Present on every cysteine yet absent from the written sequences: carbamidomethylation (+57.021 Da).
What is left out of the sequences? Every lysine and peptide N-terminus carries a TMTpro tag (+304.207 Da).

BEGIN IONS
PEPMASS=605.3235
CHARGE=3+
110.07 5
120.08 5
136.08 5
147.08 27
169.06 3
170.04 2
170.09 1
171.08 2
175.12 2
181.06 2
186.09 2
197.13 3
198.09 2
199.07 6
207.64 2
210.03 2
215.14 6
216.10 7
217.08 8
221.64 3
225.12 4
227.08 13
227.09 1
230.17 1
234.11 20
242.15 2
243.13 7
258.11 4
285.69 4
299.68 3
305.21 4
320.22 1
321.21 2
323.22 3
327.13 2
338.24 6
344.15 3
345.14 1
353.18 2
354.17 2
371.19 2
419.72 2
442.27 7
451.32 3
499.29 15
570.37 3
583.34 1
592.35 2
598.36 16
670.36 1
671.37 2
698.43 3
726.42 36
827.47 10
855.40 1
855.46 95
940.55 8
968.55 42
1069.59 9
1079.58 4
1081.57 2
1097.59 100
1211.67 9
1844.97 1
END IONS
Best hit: HGVQELEIELQSQ 0.99
Mods: only the fixed ones
Formula: C72[13C]7H129N19[15N]2O27
Theoretical neutral mass: 1812.9542 Da
Precursor mass error: -3.1 ppm
Explained intensity: 83%
Organism: Homo sapiens
Measured neutral mass: 1812.949 Da
Order taken from the database: I8-E9, L10-Q11
Peak labels:
* 1097.59 = b7
* 855.46 = b5
* 968.55 = b6
* 726.42 = b4
* 147.08 = y1
* 234.11 = y2
* 598.36 = b3
* 499.29 = b2
* 827.47 = a5
* 1069.59 = a7
* 217.08 = y2-NH3
* 940.55 = a6
* 243.13 = int. EL
* 442.27 = b1
* 216.10 = y2-H2O
* 215.14 = int. EL-CO
* 110.07 = immonium H
* 225.12 = int. EL-H2O
* 1079.58 = b7-H2O
* 258.11 = int. QE
* 305.21 = intact tag
* 698.43 = a4
* 570.37 = a3
* 221.64 = b1^2
* 344.15 = y3-H2O
* 299.68 = b3^2
* 371.19 = int. QEL
* 242.15 = int. LQ
* 353.18 = int. QEL-H2O
* 419.72 = b5-NH3^2
* 345.14 = y3-NH3
* 670.36 = b9^2

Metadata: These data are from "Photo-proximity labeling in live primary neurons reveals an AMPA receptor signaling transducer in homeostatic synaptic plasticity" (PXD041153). The analysed material came from Rattus norvegicus. Conditions of this sample: material: primary neurons. Proteins were digested with trypsin. Analysis was carried out on Orbitrap Exploris 480. The peak lists were processed by MaxQuant, which moves fragments of known charge to their 1+ m/z.